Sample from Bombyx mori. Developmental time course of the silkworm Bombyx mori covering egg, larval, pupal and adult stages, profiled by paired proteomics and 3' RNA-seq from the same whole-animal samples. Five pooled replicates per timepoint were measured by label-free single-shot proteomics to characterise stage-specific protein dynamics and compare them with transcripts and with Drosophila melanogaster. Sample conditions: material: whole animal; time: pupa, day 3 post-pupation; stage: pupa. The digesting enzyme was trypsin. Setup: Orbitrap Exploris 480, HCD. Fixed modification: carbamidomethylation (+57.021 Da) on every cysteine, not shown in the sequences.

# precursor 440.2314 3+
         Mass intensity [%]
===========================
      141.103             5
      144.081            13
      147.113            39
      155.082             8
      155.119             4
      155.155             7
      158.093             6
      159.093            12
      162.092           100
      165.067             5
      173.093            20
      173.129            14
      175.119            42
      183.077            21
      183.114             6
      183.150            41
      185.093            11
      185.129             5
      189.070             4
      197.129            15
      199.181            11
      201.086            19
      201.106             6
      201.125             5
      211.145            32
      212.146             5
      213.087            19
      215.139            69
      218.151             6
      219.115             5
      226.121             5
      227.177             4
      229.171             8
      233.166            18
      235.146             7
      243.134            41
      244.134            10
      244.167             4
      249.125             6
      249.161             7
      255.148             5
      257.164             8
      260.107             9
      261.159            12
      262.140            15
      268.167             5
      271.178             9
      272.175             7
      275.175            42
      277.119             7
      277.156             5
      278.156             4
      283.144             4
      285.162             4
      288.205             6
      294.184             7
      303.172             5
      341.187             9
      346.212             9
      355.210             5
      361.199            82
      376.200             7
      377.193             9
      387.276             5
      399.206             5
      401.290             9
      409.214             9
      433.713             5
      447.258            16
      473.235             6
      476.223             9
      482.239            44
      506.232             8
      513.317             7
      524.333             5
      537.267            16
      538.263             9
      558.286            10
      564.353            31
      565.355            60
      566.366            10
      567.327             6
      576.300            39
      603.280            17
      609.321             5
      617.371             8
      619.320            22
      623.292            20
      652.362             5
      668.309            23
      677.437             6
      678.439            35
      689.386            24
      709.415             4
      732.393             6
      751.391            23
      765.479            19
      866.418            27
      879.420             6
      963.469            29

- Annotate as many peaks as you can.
  y1 (175.12), y2 (361.20), y3 (476.22), y4 (623.29), y5 (751.39), y5 2+ (376.20), y6 (866.42), y6 2+ (433.71), y7 (963.47), y7 2+ (482.24), b2 (243.13), y1-NH3 (158.09), y7-H2O 2+ (473.24), a2 (215.14), internal PDKFD (603.28), immonium W (159.09)

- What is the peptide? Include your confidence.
  IEIPDKFDWR
Match probability: 0.99
Competing matches: nothing close

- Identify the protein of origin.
  Cysteine proteinase (A0A8R2C5E0), residues 1779 to 1788.